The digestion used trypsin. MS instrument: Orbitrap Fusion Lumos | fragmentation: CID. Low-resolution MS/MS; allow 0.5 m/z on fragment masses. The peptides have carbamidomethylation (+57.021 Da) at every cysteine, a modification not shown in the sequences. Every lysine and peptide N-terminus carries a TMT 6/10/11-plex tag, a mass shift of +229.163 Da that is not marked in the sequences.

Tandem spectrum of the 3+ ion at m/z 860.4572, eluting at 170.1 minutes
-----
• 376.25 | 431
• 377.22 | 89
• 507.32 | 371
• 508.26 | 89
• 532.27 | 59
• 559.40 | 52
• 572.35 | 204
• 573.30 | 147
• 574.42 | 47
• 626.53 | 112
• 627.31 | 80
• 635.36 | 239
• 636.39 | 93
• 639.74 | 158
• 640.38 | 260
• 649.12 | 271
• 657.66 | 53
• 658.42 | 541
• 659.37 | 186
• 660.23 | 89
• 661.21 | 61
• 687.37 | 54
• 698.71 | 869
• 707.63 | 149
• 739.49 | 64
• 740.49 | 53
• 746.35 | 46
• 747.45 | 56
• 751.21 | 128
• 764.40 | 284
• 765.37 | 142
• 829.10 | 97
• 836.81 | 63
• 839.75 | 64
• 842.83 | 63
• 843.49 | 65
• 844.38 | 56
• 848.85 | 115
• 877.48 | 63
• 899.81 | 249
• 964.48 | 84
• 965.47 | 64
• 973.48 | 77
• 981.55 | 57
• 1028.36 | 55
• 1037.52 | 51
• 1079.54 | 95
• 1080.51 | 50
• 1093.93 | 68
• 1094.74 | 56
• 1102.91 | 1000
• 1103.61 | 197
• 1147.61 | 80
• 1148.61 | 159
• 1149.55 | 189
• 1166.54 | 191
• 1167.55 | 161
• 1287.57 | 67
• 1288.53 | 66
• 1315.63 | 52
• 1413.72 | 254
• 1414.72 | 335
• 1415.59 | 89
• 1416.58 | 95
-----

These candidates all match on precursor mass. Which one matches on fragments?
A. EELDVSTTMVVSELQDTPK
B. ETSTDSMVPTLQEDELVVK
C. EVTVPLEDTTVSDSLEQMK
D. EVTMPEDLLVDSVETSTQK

Answer: C
Series b and y, matched ions: 3 for A, 5 for B, 11 for C and 2 for D.

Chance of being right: 99%
Fragment assignments:
  376.25 y1
  507.32 y2
  635.36 y3
  764.40 y4
  877.48 y5
  964.48 y6
  1079.54 y7
  1166.54 y8
  559.40 b3
  658.42 b4
  1413.72 b11
  707.63 b11^2+
  751.21 b12^2+
  1102.91 b18^2+
  746.35 y4-18
  747.45 y4-17
  1148.61 y8-18
  1149.55 y8-17
  640.38 b4-18
  698.71 b11-18^2+
  377.22 y1 13C
  508.26 y2 13C
  636.39 y3 13C
  659.37 b4 13C
  765.37 y4 13C
  965.47 y6 13C
  1080.51 y7 13C
  1167.55 y8 13C